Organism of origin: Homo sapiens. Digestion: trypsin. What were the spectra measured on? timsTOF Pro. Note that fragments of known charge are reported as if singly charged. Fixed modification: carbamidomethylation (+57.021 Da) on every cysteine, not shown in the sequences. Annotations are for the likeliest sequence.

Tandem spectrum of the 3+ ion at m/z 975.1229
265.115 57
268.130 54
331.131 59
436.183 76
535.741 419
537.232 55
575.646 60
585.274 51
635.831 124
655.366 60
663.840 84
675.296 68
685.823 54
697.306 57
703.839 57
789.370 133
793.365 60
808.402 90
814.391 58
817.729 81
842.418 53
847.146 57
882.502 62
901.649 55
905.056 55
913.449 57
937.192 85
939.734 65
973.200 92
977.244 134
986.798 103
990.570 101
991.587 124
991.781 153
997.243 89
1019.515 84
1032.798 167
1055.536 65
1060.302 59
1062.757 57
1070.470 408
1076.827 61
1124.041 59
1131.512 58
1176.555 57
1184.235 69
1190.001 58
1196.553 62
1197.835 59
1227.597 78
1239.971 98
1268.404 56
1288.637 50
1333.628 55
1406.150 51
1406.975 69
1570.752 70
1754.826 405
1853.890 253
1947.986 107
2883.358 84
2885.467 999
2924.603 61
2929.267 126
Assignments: y9(2+) = 535.741, y10(2+) = 585.274, b6 = 675.296, b13(2+) = 703.839, b10 = 1055.536, y9 = 1070.470, b17 = 1754.826, b18 = 1853.890
Proposed sequence: YGHPGYPALVTYSYGGAVPSYCPAYGR
How sure: 60%
Precursor neutral mass: 2922.347 Da